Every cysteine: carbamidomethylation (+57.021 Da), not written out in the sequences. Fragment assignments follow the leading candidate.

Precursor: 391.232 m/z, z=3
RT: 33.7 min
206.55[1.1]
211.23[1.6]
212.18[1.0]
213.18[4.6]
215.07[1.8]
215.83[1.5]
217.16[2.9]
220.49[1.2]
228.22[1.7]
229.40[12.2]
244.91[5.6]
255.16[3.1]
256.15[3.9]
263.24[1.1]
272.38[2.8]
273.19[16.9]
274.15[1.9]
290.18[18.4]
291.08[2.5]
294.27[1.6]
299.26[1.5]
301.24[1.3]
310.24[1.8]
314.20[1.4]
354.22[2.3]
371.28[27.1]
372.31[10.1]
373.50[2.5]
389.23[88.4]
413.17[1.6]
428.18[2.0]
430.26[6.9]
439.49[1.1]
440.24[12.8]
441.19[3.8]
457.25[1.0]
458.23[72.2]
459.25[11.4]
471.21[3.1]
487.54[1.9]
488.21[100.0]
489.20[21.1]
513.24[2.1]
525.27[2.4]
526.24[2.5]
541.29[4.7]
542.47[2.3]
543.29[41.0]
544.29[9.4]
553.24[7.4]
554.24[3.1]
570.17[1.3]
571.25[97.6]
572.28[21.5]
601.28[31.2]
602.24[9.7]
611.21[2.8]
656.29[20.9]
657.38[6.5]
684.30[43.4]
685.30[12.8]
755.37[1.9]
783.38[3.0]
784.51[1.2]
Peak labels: 488.21 = y(4)+, 571.25 = b(5)+, 389.23 = y(3)+, 458.23 = b(4)+, 684.30 = b(6)+, 601.28 = y(5)+, 371.28 = b(3)+ or y(3)-H2O+, 572.28 = b(5)+ iso1, 489.20 = y(4)+ iso1, 290.18 = y(2)+, 440.24 = b(4)-H2O+, 685.30 = b(6)+ iso1, 459.25 = b(4)+ iso1, 602.24 = y(5)+ iso1, 553.24 = b(5)-H2O+, 256.15 = b(2)+, 471.21 = y(4)-NH3+, 783.38 = b(7)+, 354.22 = b(3)-NH3+, 784.51 = b(7)+ iso1
Proposed sequence: RVDSLLVVDR 99%
PTMs: none; Intensity explained: 74%; Source protein: Glycine betaine/carnitine/choline transport ATP-binding protein OpuCA (opuCA, O34992); Neutral mass: 1170.674 Da

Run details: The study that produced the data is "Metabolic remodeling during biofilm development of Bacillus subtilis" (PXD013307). The sample was obtained from Bacillus subtilis subsp. subtilis NCIB 3610 = ATCC 6051 = DSM 10. Sample details: strain: NCIB 3610; material: pellicle biofilm cells; time: 32 h. Peptides were produced with trypsin as the protease. Fragmentation method: HCD. The fragment scans are low resolution (about ±0.5 m/z).